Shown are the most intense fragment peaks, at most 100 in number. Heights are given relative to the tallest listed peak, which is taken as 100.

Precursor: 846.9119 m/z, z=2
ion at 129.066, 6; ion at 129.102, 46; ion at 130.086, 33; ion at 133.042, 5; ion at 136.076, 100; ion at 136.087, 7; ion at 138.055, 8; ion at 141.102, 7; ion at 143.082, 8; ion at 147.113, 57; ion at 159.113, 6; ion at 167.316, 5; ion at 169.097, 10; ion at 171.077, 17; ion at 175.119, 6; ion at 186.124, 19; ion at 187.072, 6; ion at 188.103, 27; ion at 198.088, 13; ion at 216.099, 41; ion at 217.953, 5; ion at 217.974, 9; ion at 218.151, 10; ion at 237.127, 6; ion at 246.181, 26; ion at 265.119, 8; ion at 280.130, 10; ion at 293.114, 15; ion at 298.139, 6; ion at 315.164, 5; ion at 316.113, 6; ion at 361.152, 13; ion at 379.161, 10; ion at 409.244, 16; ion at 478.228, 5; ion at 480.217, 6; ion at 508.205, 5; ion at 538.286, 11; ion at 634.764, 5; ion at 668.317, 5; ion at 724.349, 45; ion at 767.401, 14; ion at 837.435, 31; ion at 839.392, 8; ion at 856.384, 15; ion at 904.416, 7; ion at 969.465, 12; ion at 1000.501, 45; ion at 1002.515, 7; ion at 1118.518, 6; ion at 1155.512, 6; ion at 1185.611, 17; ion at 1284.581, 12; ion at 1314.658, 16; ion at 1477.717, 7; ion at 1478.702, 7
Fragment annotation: y1 at 147.113 | y2 at 246.181 | y3 at 409.244 | y4 at 538.286 | y6 at 724.349 | y7 at 837.435 | y8 at 1000.501 | y9 at 1185.611 | y10 at 1314.658 | y11 at 1477.717 | b2 at 216.099 | b3 at 379.161 | b4 at 508.205 | b6 at 856.384 | b7 at 969.465 | b10 at 1284.581 | y1-18 at 129.102 | y1-17 at 130.086 | b2-18 at 198.088 | b3-18 at 361.152 | a2 at 188.103 | internal-GE at 187.072 | internal-TY at 265.119 | internal-YE at 293.114 | internal-EK(cam) at 315.164 | internal-GEE at 316.113 | internal-YEK(cam) at 478.228 | imm(Y) at 136.076
Best match: NTYEK(cam)YLGEEYVK
Reliability: high
PTMs: carbamidomethylation on K5 | Theoretical neutral mass: 1691.8043 Da | Mass error: +2.9 ppm | Protein match: Serotransferrin (TF, P02787) | Organism: Homo sapiens | Precursor neutral mass: 1691.809 Da | Stretches of unproven order: N1-T2, G8-E9

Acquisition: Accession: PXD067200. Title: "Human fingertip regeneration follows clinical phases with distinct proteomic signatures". Taxon: Homo sapiens. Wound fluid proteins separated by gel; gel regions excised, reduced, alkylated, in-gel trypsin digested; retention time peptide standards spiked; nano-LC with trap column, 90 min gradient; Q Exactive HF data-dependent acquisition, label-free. Experimental condition: material: wound fluid; clinical group: fingertip amputation wound; treatment: silicone finger cap. The protease used was trypsin. These spectra were measured on Q Exactive HF.